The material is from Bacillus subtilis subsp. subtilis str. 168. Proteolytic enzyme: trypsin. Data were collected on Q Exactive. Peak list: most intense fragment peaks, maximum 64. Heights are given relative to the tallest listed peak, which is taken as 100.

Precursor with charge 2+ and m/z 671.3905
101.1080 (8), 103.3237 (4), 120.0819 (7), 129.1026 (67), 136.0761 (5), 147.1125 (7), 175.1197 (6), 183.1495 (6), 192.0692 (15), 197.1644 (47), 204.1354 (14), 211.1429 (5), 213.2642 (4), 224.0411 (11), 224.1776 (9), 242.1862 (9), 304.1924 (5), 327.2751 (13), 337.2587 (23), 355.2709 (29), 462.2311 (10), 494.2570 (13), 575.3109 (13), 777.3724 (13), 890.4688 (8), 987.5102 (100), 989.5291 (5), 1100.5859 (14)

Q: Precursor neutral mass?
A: 1340.766 Da, the result of (m/z minus 1.00728) times 2.

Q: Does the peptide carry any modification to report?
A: No, none.

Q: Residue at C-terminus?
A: K, lysine.

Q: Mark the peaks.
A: {"y1": 147.1125, "y2": 204.1354, "y6": 462.2311, "y7": 575.3109, "y9": 777.3724, "y10": 890.4688, "y11": 987.5102, "y11(2+)": 494.2570, "y12": 1100.5859, "b2": 242.1862, "b3": 355.2709, "y1-H2O": 129.1026, "b2-H2O": 224.1776, "b3-H2O": 337.2587, "a1": 101.1080, "a3": 327.2751, "internal-LP-CO": 183.1495, "internal-LP": 211.1429}

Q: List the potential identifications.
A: KLLPLSDLGSGGGK
Probability correct: 99%

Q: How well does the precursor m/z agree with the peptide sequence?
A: Calculation gives m/z 671.3905, hence an error of +0.1 ppm.

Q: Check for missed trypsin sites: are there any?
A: The count is 1, after K1.

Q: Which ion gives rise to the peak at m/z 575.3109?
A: m/z: 575.3109 | Ion: y7 | Description: the last 7 residues (LGSGGGK), charge 1+